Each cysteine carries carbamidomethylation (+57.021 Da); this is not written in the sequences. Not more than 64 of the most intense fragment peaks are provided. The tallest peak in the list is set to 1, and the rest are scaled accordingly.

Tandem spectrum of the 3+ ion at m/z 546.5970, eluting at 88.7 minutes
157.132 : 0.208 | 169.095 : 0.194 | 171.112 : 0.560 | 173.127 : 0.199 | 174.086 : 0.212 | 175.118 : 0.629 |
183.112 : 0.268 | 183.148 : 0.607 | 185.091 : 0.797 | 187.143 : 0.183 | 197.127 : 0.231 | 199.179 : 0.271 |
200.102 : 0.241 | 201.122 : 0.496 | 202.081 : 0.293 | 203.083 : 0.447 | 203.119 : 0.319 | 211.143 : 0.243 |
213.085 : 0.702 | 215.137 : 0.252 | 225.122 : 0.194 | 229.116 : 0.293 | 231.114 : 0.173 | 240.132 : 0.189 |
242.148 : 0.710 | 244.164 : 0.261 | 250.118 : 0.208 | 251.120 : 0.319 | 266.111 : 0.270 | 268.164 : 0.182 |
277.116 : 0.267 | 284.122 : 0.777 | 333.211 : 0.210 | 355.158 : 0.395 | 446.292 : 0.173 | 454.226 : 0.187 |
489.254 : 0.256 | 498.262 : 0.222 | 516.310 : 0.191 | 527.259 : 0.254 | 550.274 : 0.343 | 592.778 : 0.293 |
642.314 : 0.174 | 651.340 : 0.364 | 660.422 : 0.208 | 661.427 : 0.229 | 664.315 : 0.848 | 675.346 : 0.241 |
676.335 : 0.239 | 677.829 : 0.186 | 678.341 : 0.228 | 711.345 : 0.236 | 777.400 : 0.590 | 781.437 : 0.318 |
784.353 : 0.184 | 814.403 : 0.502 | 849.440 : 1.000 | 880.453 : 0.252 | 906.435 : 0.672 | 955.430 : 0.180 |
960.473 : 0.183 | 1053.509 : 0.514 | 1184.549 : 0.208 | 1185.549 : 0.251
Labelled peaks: y4 at 550.274 | y5 at 664.315 | y6 at 777.400 | y7 at 906.435 | y8 at 1053.509 | y8++ at 527.259 | y9 at 1184.549 | y9++ at 592.778 | y10++ at 642.314 | y11++ at 677.829 | b2 at 213.085 | b3 at 284.122 | b4 at 355.158 | b5 at 454.226 | b3-H2O at 266.111 | a2 at 185.091 | int PAA at 240.132 | int AAV at 242.148 | y9 M+1 at 1185.549
Match: DPAAVMFEINSCRK
Chance of being right: 0.99
PTMs: only the fixed ones
Theoretical neutral mass: 1636.7701 Da
Error: -0.6 ppm
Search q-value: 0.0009
Order not fixed by the main ion series: D1-P2, S11-K14

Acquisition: Peptides were produced with trypsin as the protease. For these measurements the instrument was Q Exactive.